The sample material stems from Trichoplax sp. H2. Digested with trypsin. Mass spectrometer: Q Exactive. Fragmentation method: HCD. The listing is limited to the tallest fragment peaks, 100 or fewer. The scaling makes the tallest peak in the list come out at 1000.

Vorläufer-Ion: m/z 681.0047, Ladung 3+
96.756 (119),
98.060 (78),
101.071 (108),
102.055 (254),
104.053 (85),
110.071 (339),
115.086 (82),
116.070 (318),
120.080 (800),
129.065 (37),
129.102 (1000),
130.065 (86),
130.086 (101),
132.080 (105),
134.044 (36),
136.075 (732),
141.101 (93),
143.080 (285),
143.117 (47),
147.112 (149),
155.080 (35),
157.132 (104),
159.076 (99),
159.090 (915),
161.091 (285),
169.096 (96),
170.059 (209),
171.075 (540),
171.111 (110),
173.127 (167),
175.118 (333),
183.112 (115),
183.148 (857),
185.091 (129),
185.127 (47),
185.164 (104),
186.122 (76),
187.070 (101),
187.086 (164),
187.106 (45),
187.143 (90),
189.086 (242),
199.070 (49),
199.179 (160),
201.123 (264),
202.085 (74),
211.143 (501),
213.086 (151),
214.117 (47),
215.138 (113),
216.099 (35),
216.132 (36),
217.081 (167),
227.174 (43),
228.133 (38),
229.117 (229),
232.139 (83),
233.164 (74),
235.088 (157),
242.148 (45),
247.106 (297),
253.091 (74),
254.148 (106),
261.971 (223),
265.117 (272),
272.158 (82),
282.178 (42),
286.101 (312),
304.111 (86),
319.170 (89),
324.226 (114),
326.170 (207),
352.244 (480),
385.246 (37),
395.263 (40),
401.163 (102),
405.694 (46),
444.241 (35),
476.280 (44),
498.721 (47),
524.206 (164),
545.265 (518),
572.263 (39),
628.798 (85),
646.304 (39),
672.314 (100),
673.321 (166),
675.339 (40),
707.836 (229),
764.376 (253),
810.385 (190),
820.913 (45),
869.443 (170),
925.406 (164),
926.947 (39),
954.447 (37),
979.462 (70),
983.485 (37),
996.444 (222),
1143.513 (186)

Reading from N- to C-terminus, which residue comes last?
R (arginine).

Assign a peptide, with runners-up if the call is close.
STDPIIASLFADHQPEGSR (near certain)

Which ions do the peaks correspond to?
175.118,y1
319.170,y3
545.265,y5
673.321,y6
810.385,y7
405.694,y7^2+
925.406,y8
996.444,y9
498.721,y9^2+
1143.513,y10
572.263,y10^2+
628.798,y11^2+
672.314,y12^2+
707.836,y13^2+
764.376,y14^2+
820.913,y15^2+
869.443,y16^2+
926.947,y17^2+
189.086,b2
304.111,b3
401.163,b4
216.099,y4-17^2+
171.075,b2-18
286.101,b3-18
161.091,a2
254.148,int IAS-18
272.158,int IAS
324.226,int PII
326.170,int DPI
395.263,int PIIA
101.071,immonium Q
102.055,immonium E
110.071,immonium H
120.080,immonium F

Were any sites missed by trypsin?
No.

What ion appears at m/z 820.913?
The signal at m/z 820.913 is annotated y15^2+: the last 15 residues (IIASLFADHQPEGSR), charge 2+.

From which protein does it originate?
Myosin motor domain-containing protein (TRIADDRAFT_20764, B3RQ46, Trichoplax adhaerens), residues 595 to 613.